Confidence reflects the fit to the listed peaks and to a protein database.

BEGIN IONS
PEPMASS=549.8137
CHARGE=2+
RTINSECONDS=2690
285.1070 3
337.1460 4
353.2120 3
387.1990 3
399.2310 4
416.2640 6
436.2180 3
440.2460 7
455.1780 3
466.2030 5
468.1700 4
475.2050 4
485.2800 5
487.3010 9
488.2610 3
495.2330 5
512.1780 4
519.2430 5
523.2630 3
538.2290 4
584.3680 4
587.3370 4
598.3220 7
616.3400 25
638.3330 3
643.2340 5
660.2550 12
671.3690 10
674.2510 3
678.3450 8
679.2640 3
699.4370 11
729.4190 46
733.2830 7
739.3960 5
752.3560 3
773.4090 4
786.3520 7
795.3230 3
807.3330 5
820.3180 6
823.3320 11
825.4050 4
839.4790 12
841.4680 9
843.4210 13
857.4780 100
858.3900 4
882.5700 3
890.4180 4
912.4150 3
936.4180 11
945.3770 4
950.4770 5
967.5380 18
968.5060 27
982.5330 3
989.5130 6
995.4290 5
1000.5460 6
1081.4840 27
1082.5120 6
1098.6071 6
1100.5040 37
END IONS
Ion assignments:
  416.2640 y3+
  487.3010 y4+
  616.3400 y5+
  729.4190 y6+
  857.4780 y7+
  399.2310 y3-NH3+
  598.3220 y5-H2O+
  839.4790 y7-H2O+
  967.5380 y8-H2O+
  968.5060 y8-NH3+
Peptide: IQQLEALQR
P(correct): 99%
Modifications: none | Precursor mass error: -5.9 ppm | Share of listed intensity explained: 43% | Backbone bonds with an ion: 5 of 8 | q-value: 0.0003 | Organism: Homo sapiens | Precursor neutral mass: 1097.613 Da

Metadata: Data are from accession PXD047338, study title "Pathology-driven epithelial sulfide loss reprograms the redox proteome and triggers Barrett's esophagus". The analysed material came from Homo sapiens. Biopsies lysed in HEN buffer with NBF-Cl; persulfidated proteins enriched (dimedone-based switch) or total proteome after methanol/chloroform precipitation; trypsin digestion, HLB desalting; nanoLC C18 gradient, timsTOF Pro 2 PASEF DDA; PEAKS Online. The sample: material: esophageal biopsy. For digestion, trypsin was used. The peptides were measured on timsTOF Pro 2.